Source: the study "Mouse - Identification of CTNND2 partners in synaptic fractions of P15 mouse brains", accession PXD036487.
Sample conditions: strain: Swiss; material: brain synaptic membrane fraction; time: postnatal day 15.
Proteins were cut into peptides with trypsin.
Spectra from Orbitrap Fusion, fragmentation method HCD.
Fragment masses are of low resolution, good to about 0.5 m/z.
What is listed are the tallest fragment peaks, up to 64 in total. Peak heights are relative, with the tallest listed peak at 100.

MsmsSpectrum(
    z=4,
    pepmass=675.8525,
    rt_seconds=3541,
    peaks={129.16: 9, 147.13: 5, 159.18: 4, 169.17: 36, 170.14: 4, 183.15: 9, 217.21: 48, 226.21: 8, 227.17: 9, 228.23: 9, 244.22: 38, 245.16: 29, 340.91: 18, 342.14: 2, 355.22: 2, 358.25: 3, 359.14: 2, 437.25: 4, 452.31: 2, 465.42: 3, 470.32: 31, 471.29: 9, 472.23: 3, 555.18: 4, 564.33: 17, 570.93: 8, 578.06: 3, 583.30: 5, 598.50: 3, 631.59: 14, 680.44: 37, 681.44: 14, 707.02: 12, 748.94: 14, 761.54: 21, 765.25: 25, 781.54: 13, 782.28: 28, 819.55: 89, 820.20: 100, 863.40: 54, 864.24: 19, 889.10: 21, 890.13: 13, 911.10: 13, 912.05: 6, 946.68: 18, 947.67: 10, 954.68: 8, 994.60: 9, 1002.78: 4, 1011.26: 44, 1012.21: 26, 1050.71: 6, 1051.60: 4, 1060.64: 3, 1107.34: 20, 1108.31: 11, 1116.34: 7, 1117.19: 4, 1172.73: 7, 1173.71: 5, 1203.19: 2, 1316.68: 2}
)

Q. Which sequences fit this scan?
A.
#1 LMLVEEELRRDHPAMAEPLPEPK - 99%

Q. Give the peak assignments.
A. y1 (147.13); y2 (244.22); y4 (470.32); y5 (583.30); y6 (680.44); y6++ (340.91); y12 (1316.68); y19+++ (748.94); y21+++ (819.55); b3 (358.25); b12++ (761.54); b14+++ (564.33); b15++ (911.10); b16++ (946.68); b16+++ (631.59); b17++ (1011.26); b18+++ (707.02); b19++ (1116.34); y1-H2O (129.16); y2-H2O (226.21); y9-NH3 (994.60); b18-H2O++ (1050.71); b19-H2O++ (1107.34); a2 (217.21); b2-H2O or y2-NH3 (227.17); y4 isotope (471.29); y6 isotope (681.44)

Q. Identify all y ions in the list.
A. y1, y2, y4, y5, y6, y12, y19 and y21.

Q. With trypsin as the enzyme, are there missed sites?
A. Missed cleavages: 2; C-terminal to R9 and R10.

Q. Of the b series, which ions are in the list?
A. b3, b12, b14, b15, b16, b17, b18 and b19.

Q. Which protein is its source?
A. Ras/Rap GTPase-activating protein SynGAP (Syngap1, F6SEU4), residues 1263 to 1285.